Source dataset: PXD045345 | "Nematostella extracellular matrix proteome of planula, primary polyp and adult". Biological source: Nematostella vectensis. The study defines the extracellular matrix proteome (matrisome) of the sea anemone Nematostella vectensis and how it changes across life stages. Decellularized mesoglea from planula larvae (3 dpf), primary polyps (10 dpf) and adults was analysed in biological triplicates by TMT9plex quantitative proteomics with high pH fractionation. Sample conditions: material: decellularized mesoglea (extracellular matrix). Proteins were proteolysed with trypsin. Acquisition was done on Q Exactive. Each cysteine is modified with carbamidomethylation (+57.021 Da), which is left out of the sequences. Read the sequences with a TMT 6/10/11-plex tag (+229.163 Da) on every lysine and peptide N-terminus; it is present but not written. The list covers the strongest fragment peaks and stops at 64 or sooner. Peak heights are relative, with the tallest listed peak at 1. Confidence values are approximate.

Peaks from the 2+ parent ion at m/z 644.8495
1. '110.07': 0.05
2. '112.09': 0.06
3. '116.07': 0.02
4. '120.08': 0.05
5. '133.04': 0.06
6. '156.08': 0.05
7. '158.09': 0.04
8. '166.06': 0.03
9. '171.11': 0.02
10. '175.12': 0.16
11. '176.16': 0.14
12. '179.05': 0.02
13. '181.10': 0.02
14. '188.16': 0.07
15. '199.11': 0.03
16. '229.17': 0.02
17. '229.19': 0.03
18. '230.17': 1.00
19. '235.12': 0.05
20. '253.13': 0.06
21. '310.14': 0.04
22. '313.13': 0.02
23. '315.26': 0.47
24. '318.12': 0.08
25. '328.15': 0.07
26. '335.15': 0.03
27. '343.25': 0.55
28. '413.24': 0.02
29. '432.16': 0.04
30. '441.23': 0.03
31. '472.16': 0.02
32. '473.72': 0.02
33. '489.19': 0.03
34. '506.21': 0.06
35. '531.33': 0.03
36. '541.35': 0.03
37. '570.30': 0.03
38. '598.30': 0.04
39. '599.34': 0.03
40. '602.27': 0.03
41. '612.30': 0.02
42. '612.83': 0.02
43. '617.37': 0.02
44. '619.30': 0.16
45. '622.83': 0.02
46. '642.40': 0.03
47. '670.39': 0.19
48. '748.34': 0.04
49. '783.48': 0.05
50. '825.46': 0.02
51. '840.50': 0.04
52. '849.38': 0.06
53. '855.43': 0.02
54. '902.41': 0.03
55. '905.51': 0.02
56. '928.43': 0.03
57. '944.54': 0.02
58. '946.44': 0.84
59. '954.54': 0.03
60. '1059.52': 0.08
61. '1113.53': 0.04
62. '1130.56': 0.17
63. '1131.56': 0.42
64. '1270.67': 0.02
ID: LPTEIGNCR
Confidence in the match: high
Modifications: only the fixed ones; Molecular formula: C51[13C]4H94N15[15N]O17S; Theoretical neutral mass: 1287.6808 Da; Mass error: +2.8 ppm; Intensity explained: 72%; Cleavages seen: 8 of 8; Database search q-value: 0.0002; Observed mass: 1287.684 Da
Ion assignments: 175.12 is y1, 335.15 is y2, 506.21 is y4, 619.30 is y5, 748.34 is y6, 849.38 is y7, 946.44 is y8, 473.72 is y8^2, 343.25 is b1, 541.35 is b3, 670.39 is b4, 783.48 is b5, 840.50 is b6, 954.54 is b7, 158.09 is y1-NH3, 318.12 is y2-NH3, 432.16 is y3-NH3, 489.19 is y4-NH3, 602.27 is y5-NH3, 928.43 is y8-H2O, 315.26 is a1, 642.40 is a4, 171.11 is int IG, 181.10 is int PT-H2O, 199.11 is int PT, 310.14 is int PTE-H2O, 328.15 is int PTE, 441.23 is int PTEI, 612.30 is int PTEIGN, 112.09 is Imm-R-NH3, 133.04 is Imm-C(cam), 230.17 is cleaved tag